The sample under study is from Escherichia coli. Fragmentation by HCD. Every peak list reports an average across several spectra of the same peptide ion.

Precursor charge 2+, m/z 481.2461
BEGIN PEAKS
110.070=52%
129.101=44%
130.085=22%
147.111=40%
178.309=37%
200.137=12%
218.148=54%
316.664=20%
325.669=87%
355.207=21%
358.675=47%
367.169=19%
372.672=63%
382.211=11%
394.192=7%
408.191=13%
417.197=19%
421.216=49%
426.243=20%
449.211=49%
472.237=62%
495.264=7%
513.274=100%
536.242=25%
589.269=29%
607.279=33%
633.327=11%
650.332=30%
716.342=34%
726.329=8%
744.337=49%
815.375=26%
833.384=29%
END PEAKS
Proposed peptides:
  Q[-17.0265]SIHSAHAK (prob. 99%)
Modifications: cyclisation to pyroglutamate on Q1
Theoretical neutral mass: 960.4777 Da
Matched intensity: 87%
From protein: 4-deoxy-L-threo-5-hexosulose-uronate ketol-isomerase (kduI, Q46938)
Residues: 5-13
Protein's organism: Escherichia coli
Stretches of unproven order: Q1-S2
Marked peaks:
BEGIN PEAKS
110.070=52% [imm(H)]
129.101=44% [y(1)-H2O]
130.085=22% [y(1)-NH3]
147.111=40% [y(1)]
178.309=37% [?]
200.137=12% [y(2)-H2O]
218.148=54% [y(2)]
316.664=20% [y(6)-H2O(2+)]
325.669=87% [y(6)(2+)]
355.207=21% [y(3)]
358.675=47% [?]
367.169=19% [SAHA internal]
372.672=63% [b(7)(2+)]
382.211=11% [y(7)(2+)]
394.192=7% [?]
408.191=13% [b(8)(2+)]
417.197=19% [?]
421.216=49% [a(4)]
426.243=20% [y(4)]
449.211=49% [b(4)]
472.237=62% [parent-H2O(2+)]
495.264=7% [y(5)-H2O]
513.274=100% [y(5)]
536.242=25% [b(5)]
589.269=29% [b(6)-H2O]
607.279=33% [b(6)]
633.327=11% [?]
650.332=30% [y(6)]
716.342=34% [a(7)]
726.329=8% [b(7)-H2O]
744.337=49% [b(7)]
815.375=26% [b(8)]
833.384=29% [?]
END PEAKS